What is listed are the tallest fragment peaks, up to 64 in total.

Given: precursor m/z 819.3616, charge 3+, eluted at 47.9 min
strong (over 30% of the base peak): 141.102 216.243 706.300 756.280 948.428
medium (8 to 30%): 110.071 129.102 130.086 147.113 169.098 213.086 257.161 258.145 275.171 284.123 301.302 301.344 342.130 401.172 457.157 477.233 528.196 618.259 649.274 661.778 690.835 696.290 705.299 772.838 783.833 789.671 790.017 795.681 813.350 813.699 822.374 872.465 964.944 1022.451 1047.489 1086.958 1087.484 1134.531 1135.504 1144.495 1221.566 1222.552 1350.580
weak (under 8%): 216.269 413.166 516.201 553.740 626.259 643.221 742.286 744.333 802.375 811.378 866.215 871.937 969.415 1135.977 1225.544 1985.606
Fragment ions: y1 +K at 147.113, y2 +Q at 275.171, y4 +SD at 477.233, y6 +GD at 649.274, y7 +G at 706.300, y9 +EL at 948.428, y10 +V at 1047.489, y11 +S at 1134.531, y12 +S at 1221.566, y13 +E at 1350.580, y14(2+) +H at 744.333, y15(2+) +G at 772.838, y16(2+) +V at 822.374, y19(2+) +GEV at 964.944, y20(2+) +D at 1022.451, y22(2+) +DE at 1144.495, y23(3+) +P at 795.681, b2 +AP at 169.098, b3 +D at 284.123, b4 +E at 413.166, b5 +D at 528.196, b10 at 969.415, b11(2+) +H at 553.740, b12(2+) +E at 618.259, b13(2+) +S at 661.778, b14(2+) +S at 705.299, y1-18 at 129.102, y1-17 at 130.086, y2-18 at 257.161, y2-17 at 258.145, y22-18(2+) at 1135.504, y22-17(2+) at 1135.977, b14-18(2+) at 696.290, a2 at 141.102, precursor-18(3+) at 813.350, precursor-17(3+) at 813.699, int PD at 213.086, int PDE at 342.130, int PDED at 457.157, int PDEDGE at 643.221, immonium H at 110.071
Candidate sequences:
#1 APDEDGEVVGHESSVELGGDSDQK (prob. 99%)
Calculated mass: 2455.0623 Da
Matched intensity: 65%
Cleavages seen: 18 of 23
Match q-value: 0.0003
Protein's organism: Mus musculus
Precursor neutral mass: 2455.063 Da
Stretches of unproven order: G6-V8, E16-L17, G19-D20, S21-D22

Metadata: Sample species: Mus musculus. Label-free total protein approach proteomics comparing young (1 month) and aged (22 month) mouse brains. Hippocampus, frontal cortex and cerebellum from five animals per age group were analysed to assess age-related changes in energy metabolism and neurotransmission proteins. The sample: strain: C57BL/10J; extract: SDS lysate, MED FASP LysC and trypsin digest. The digest was prepared with trypsin. Tandem mass spectra were obtained on Q Exactive HF by means of HCD fragmentation.